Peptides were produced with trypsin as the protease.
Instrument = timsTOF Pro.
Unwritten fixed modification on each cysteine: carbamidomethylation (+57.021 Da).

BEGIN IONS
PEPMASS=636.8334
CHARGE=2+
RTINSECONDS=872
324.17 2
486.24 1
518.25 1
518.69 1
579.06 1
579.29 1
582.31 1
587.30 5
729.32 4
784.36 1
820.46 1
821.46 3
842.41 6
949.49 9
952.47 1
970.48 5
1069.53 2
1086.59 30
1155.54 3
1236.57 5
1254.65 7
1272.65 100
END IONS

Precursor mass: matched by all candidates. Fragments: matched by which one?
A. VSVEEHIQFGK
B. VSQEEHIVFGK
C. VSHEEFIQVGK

Candidate C, VSHEEFIQVGK.

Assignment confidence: 99%
Ions assigned: y7 = 820.46; y8 = 949.49; y10 2+ = 587.30; b3 = 324.17; b6 = 729.32; b7 = 842.41; b8 = 970.48; b9 = 1069.53; b8-H2O = 952.47; p = 1272.65